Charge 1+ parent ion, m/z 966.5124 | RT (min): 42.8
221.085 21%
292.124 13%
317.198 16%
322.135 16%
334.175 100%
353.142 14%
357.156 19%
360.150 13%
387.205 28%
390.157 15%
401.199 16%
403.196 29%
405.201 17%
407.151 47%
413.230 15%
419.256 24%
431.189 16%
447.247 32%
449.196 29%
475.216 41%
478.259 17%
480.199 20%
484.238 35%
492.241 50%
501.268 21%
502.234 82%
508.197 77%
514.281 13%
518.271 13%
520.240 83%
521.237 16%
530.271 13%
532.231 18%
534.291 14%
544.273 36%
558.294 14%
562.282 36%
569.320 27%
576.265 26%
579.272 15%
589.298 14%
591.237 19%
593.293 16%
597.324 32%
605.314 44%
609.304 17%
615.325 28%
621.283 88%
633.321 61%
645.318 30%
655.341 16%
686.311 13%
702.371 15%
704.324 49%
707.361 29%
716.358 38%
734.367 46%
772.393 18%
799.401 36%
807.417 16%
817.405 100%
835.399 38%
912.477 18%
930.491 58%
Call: GYLIDATTI
How sure: firm
Share of listed intensity explained: 40%
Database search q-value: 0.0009
Organism: Homo sapiens
Order not shown by the fragments: G1-Y2
Matched peaks: 221.085 [b2], 334.175 [b3], 401.199 [internal IDAT], 413.230 [internal LIDA], 419.256 [a4], 447.247 [b4], 502.234 [y5-H2O], 520.240 [y5], 521.237 [y5 iso1], 534.291 [a5], 544.273 [b5-H2O], 562.282 [b5], 615.325 [b6-H2O], 633.321 [b6], 716.358 [b7-H2O], 734.367 [b7], 807.417 [a8], 817.405 [b8-H2O], 835.399 [b8]

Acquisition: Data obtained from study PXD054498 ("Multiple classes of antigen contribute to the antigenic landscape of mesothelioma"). The sample originates from Homo sapiens. There was no protease digestion in this experiment. The mass spectrometer used for acquisition was Bruker Daltonics timsTOF series.